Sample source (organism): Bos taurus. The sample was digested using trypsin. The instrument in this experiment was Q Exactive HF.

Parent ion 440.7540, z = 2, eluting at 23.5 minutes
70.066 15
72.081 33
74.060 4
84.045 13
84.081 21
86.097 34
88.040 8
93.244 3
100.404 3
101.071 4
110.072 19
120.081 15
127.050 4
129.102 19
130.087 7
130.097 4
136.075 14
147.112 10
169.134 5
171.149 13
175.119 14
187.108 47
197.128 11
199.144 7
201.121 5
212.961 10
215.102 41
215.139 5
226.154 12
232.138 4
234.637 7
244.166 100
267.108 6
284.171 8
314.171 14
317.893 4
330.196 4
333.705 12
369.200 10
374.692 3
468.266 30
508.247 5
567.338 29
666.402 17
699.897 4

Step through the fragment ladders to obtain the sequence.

The precursor at m/z 440.7540, charge 2+, has a neutral mass of 879.493 Da.

Series: y; read from: C-terminus; start: water plus a proton (19.018):
y1 175.119: +156.101 = R
y2 232.138: +57.019 = G
y3 369.200: +137.062 = H
y4 468.266: +99.066 = V
y5 567.338: +99.072 = V
y6 666.402: +99.064 = V
The gap from the last y ion to the whole peptide (MH+) is 214.10, which corresponds to a gap, perhaps D + V

In the b series, reading runs from the N-terminus and begins at a proton (1.007):
b2 215.102: +214.095 = a gap, perhaps D + V
b3 314.171: +99.069 = V

Together the steps give [214.095 Da]VVVHGR, with each open stretch written as its mass.

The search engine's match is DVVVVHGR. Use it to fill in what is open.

214.095: DV, 214.095 by calculation
Whole peptide: calculated 879.493 Da, measured 879.493.

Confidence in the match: 0.99
Peaks accounted for: y1 (175.119), y2 (232.138), y3 (369.200), y4 (468.266), y4^2+ (234.637), y5 (567.338), y5^2+ (284.171), y6 (666.402), y6^2+ (333.705), b2 (215.102), b3 (314.171), a1 (88.040), a2 (187.108), int VV-CO (171.149), int VV (199.144), Imm-V (72.081), Imm-H (110.072)